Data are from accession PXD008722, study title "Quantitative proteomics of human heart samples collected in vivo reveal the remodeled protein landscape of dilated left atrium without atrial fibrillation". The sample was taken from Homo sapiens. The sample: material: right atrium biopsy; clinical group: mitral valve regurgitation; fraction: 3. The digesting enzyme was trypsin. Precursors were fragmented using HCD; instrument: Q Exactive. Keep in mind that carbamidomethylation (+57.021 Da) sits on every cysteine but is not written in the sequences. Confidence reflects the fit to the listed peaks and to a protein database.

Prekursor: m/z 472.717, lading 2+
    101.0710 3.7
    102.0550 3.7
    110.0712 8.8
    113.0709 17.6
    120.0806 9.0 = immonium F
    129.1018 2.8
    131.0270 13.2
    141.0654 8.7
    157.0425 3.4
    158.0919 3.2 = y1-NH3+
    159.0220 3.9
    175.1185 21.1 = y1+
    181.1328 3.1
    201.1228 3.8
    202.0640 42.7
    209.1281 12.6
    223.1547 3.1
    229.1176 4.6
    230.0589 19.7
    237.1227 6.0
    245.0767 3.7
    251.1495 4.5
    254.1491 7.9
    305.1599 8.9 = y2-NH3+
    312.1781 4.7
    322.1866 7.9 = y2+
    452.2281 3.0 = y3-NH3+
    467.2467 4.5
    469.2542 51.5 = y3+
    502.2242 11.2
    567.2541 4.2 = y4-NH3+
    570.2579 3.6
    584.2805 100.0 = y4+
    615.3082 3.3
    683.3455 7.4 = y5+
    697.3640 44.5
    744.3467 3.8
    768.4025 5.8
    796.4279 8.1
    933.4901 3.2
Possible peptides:
  TCVDFFR, probability 99%
Elemental formula: C42H61N11O12S; Share of listed intensity explained: 44%; Bonds covered: 5 of 6; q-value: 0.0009; From protein: LETM1 domain-containing protein LETM2, mitochondrial (LETM2, Q2VYF4); Position in protein: 171-177; Neutral mass: 943.419 Da; Order taken from the database: T1-C2